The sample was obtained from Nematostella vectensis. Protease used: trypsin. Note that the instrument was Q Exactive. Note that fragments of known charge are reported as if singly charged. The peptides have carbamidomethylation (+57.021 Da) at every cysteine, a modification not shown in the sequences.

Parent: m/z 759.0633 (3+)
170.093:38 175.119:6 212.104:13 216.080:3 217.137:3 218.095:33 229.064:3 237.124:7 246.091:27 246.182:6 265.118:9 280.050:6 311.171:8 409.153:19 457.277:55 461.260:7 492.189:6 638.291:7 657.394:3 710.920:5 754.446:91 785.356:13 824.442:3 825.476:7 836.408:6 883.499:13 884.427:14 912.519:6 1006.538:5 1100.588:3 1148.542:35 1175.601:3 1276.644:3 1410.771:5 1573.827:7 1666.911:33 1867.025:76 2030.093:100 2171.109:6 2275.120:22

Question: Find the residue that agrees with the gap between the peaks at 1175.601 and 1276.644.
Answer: The gap is 101.043, which matches threonine (T), residue mass 101.048.

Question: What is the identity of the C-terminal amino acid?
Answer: K, lysine.

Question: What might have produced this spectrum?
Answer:
1) NMYTVARPIETSSAPSLPNVK [99%]

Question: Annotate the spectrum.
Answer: y(2)+ 246.182, y(4)+ 457.277, y(6)+ 657.394, y(7)+ 754.446, y(8)+ 825.476, y(9)+ 912.519, y(11)+ 1100.588, y(16)+ 1666.911, y(17)++ 883.499, y(18)+ 1867.025, y(19)+ 2030.093, b(2)+ 246.091, b(3)+ 409.153, b(7)+ 836.408, b(10)+ 1175.601, b(11)+ 1276.644, y(19)-H2O++ 1006.538, b(2)-NH3+ 229.064, b(4)-H2O+ 492.189, a(2)+ 218.095, int PN 212.104, int YT-CO 237.124, int YT 265.118, int PNV 311.171